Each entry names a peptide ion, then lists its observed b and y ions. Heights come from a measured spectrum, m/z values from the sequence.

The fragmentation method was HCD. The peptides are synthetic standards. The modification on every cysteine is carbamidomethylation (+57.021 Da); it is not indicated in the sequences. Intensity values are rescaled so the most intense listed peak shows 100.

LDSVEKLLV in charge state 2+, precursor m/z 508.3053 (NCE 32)
902.52:29 (y8) | 898.52:20 (b8) | 787.49:43 (y7) | 785.44:95 (b7) | 700.46:13 (y6) |
672.36:54 (b6) | 601.39:52 (y5) | 544.26:12 (b5) | 472.35:23 (y4) | 316.15:27 (b3) |
231.17:19 (y2) | 229.12:100 (b2) | 118.09:48 (y1)

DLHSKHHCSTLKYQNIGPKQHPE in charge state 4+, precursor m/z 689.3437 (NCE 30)
981.98:3 (b16(2+)) | 950.47:6 (y16(2+)) | 925.44:6 (b15(2+)) | 870.46:6 (y15(2+)) | 868.42:6 (b14(2+)) |
842.75:3 (y21(3+)) | 837.42:28 (b21(3+)) | 826.94:3 (y14(2+)) | 797.07:16 (y20(3+)) | 792.40:22 (y7) |
791.73:6 (b20(3+)) | 735.38:9 (y6) | 725.36:9 (y18(3+)) | 722.86:6 (b12(2+)) | 719.88:6 (y12(2+)) |
679.67:16 (y17(3+)) | 658.81:6 (b11(2+)) | 638.33:3 (y5) | 617.30:9 (b15(3+)) | 581.30:6 (b5) |
508.23:6 (b8(2+)) | 428.21:6 (b7(2+)) | 396.70:6 (y7(2+)) | 382.17:6 (y3) | 366.18:19 (b3) |
245.11:100 (y2) | 148.06:9 (y1)

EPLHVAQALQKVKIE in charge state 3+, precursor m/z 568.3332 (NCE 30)
1087.59:6 (b10) | 959.53:6 (b9) | 928.58:6 (y8) | 857.55:14 (y7) | 846.45:17 (b8) |
775.41:8 (b7) | 744.46:28 (y6) | 738.95:8 (y13(2+)) | 721.93:6 (b13(2+)) | 682.41:31 (y12(2+)) |
657.88:6 (b12(2+)) | 647.35:8 (b6) | 616.40:36 (y5) | 613.88:36 (y11(2+)) | 576.31:6 (b5) |
564.34:28 (y10(2+)) | 528.82:6 (y9(2+)) | 488.31:19 (y4) | 477.25:6 (b4) | 464.79:8 (y8(2+)) |
429.28:11 (y7(2+)) | 423.73:6 (b8(2+)) | 389.24:22 (y3) | 388.21:3 (b7(2+)) | 372.73:6 (y6(2+)) |
308.71:6 (y5(2+)) | 261.14:28 (y2) | 227.10:8 (b2) | 148.06:100 (y1)

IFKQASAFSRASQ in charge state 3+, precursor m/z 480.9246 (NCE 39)
1052.51:38 (y10) | 924.45:51 (y9) | 853.42:37 (y8) | 766.38:46 (y7) | 746.42:2 (b7) |
695.35:100 (y6) | 590.81:5 (y11(2+)) | 588.35:5 (b5) | 548.28:99 (y5) | 461.25:15 (y4) |
338.19:3 (b6(2+)) | 305.15:4 (y3) | 261.16:9 (b2) | 234.11:12 (y2) | 147.08:51 (y1)

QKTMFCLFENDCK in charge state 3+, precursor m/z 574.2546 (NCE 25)
1085.44:4 (y8) | 925.41:34 (y7) | 909.43:12 (b7) | 812.32:100 (y6) | 796.85:2 (y12(2+)) |
796.35:11 (b6) | 707.81:1 (b11(2+)) | 665.26:66 (y5) | 650.30:2 (b10(2+)) | 636.32:7 (b5) |
616.76:4 (y9(2+)) | 543.22:7 (y8(2+)) | 536.21:27 (y4) | 528.75:2 (b8(2+)) | 489.25:2 (b4) |
463.21:7 (y7(2+)) | 455.22:10 (b7(2+)) | 422.17:4 (y3) | 406.67:21 (y6(2+)) | 398.68:16 (b6(2+)) |
307.14:18 (y2) | 147.11:2 (y1)

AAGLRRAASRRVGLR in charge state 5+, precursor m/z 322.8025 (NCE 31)
493.30:1 (y9(2+)) | 479.30:12 (b14(3+)) | 470.97:5 (y12(3+)) | 444.29:8 (y4) | 422.59:2 (b12(3+)) |
384.24:2 (b8(2+)) | 381.24:100 (y10(3+)) | 348.72:2 (b7(2+)) | 345.22:10 (y3) | 329.21:2 (y9(3+)) |
300.70:3 (y5(2+)) | 288.20:2 (y2) | 175.12:11 (y1) | 143.08:3 (b2)